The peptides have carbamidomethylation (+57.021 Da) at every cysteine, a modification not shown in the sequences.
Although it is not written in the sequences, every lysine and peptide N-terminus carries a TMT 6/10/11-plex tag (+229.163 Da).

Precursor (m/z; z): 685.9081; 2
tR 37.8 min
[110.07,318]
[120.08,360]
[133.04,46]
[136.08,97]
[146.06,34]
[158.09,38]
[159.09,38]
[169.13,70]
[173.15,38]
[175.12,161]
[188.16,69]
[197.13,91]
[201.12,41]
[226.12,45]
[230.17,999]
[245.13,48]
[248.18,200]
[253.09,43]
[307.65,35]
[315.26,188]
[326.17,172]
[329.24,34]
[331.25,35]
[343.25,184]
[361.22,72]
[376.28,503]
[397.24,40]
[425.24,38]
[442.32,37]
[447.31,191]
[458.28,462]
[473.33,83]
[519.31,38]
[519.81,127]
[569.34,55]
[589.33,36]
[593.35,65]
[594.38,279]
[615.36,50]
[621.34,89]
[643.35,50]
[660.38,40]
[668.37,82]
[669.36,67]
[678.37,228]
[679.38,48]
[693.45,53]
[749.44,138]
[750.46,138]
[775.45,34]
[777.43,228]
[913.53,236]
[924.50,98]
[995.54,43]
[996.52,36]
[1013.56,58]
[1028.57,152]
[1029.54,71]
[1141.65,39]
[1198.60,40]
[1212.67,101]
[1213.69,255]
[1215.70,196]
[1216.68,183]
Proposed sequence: IDYGVFAK, 0.99
Mods: only the fixed ones
Monoisotopic mass: 1369.8011 Da
Protein's organism: Homo sapiens
Observed mass: 1369.802 Da
Residues the ladder does not order: none
Explained peaks:
[110.07,318] none
[120.08,360] imm F
[133.04,46] none
[136.08,97] imm Y
[146.06,34] none
[158.09,38] none
[159.09,38] none
[169.13,70] none
[173.15,38] none
[175.12,161] none
[188.16,69] none
[197.13,91] none
[201.12,41] none
[226.12,45] none
[230.17,999] intact tag
[245.13,48] none
[248.18,200] none
[253.09,43] none
[307.65,35] none
[315.26,188] a1
[326.17,172] none
[329.24,34] none
[331.25,35] none
[343.25,184] b1
[361.22,72] none
[376.28,503] y1
[397.24,40] none
[425.24,38] none
[442.32,37] none
[447.31,191] y2
[458.28,462] b2
[473.33,83] none
[519.31,38] none
[519.81,127] none
[569.34,55] none
[589.33,36] none
[593.35,65] a3
[594.38,279] y3
[615.36,50] none
[621.34,89] b3
[643.35,50] none
[660.38,40] none
[668.37,82] none
[669.36,67] none
[678.37,228] b4
[679.38,48] none
[693.45,53] y4
[749.44,138] a5
[750.46,138] y5
[775.45,34] none
[777.43,228] b5
[913.53,236] y6
[924.50,98] b6
[995.54,43] b7
[996.52,36] none
[1013.56,58] none
[1028.57,152] y7
[1029.54,71] none
[1141.65,39] none
[1198.60,40] none
[1212.67,101] none
[1213.69,255] none
[1215.70,196] none
[1216.68,183] none

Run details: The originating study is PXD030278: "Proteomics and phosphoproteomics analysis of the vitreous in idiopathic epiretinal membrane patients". Organism of origin: Homo sapiens. Conditions of this sample: material: vitreous humor. Protease used: trypsin. Peptides were fragmented with HCD and the spectra were recorded on Orbitrap Exploris 480.